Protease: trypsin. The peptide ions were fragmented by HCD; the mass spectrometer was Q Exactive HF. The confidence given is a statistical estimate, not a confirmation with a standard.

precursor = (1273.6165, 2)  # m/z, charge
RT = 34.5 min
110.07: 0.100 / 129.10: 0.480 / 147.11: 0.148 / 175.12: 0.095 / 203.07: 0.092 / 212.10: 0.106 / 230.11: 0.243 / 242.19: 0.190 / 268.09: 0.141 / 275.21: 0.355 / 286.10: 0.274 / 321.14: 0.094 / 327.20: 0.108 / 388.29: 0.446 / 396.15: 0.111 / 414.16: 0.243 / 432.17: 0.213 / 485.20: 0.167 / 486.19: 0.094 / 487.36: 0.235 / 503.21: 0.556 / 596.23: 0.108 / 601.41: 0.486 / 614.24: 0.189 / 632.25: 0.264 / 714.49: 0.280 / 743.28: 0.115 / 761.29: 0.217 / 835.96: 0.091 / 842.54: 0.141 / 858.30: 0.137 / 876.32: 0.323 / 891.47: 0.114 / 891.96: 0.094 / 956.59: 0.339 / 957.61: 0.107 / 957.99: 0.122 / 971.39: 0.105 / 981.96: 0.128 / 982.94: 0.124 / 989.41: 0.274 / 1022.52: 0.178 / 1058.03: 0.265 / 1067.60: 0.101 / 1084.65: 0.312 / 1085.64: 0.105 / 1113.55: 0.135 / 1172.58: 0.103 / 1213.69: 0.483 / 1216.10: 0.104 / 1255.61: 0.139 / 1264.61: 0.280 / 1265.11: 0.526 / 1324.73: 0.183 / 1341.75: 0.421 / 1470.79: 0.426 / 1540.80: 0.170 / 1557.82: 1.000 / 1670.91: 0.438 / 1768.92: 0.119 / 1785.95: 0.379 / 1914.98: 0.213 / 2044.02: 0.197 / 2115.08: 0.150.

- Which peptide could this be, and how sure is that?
  DSTQAEEDLSEQEQNQLNVLKK
Match confidence: confident
Competing matches: nothing close

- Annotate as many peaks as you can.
  147.11 → y1+
275.21 → y2+
388.29 → y3+
487.36 → y4+
601.41 → y5+
714.49 → y6+
842.54 → y7+
956.59 → y8+
1084.65 → y9+
1213.69 → y10+
1341.75 → y11+
1470.79 → y12+
1557.82 → y13+
1670.91 → y14+
835.96 → y14++
1785.95 → y15+
1914.98 → y16+
957.99 → y16++
2044.02 → y17+
1022.52 → y17++
2115.08 → y18+
1058.03 → y18++
1172.58 → y20++
1216.10 → y21++
203.07 → b2+
432.17 → b4+
503.21 → b5+
632.25 → b6+
761.29 → b7+
876.32 → b8+
989.41 → b9+
129.10 → y1-H2O+
1324.73 → y11-NH3+
1540.80 → y13-NH3+
1768.92 → y15-NH3+
1113.55 → y19-NH3++
286.10 → b3-H2O+
414.16 → b4-H2O+
485.20 → b5-H2O+
614.24 → b6-H2O+
743.28 → b7-H2O+
858.30 → b8-H2O+
971.39 → b9-H2O+
1264.61 → precursor-H2O++
1265.11 → precursor-NH3++
212.10 → internal TQ-H2O
230.11 → internal TQ
242.19 → internal LK
327.20 → internal LNV

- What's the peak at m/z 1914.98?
  m/z 1914.98 is y16+: the last 16 residues (EDLSEQEQNQLNVLKK), charge 1+.

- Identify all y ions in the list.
  y1, y2, y3, y4, y5, y6, y7, y8, y9, y10, y11, y12, y13, y14, y15, y16, y17, y18, y20 and y21.

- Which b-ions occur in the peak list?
  b2, b4, b5, b6, b7, b8 and b9.

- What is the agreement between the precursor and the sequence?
  Calculated m/z: 1273.6145; error: +1.6 ppm.